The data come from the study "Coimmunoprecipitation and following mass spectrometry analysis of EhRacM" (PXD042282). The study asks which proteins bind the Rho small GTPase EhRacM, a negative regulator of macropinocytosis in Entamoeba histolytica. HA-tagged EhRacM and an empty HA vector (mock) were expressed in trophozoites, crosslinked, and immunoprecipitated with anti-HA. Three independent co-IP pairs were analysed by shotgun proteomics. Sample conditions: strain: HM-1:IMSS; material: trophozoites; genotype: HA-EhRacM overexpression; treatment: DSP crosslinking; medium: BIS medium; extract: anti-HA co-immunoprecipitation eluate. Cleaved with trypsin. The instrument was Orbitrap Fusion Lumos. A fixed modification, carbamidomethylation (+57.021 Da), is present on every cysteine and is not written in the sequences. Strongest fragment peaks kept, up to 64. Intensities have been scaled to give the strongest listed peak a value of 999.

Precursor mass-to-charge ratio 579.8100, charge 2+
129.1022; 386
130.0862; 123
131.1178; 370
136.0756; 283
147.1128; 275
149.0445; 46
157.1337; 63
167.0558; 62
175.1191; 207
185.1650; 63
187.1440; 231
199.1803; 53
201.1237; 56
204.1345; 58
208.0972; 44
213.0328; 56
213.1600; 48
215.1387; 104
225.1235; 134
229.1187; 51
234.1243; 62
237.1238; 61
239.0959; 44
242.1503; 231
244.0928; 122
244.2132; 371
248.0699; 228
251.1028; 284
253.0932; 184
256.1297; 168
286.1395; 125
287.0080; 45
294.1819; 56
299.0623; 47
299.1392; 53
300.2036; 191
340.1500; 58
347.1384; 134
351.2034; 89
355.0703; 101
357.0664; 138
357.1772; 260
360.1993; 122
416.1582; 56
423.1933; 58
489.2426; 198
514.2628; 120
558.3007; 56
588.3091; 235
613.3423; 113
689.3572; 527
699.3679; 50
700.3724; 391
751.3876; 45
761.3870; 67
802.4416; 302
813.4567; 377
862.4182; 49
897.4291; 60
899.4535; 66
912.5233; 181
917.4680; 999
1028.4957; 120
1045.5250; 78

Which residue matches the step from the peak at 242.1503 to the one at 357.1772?
Gap: 115.0269 | Match: aspartate (D) | Residue mass: 115.0269

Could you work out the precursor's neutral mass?
Take the m/z, subtract 1.00728, multiply what remains by 2, and you get 1157.605 Da.

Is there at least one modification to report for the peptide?
No modification to report.

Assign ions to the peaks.
175.12: y1 +R
360.20: y3 +AN
489.24: y4 +E
588.31: y5 +V
689.36: y6 +T
802.44: y7 +L
917.47: y8 +D
1045.53: y9 +Q
242.15: b2 +LQ
357.18: b3 +D
899.45: y8-H2O
1028.50: y9-NH3
514.26: y9-H2O(2+)
225.12: b2-NH3
340.15: b3-NH3

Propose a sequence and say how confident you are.
LQDLTVEANR
Confidence: 99%
Other candidates: none

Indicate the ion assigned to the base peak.
m/z 917.4680 is assigned as y8, that is, the last 8 residues (DLTVEANR), charge 1+.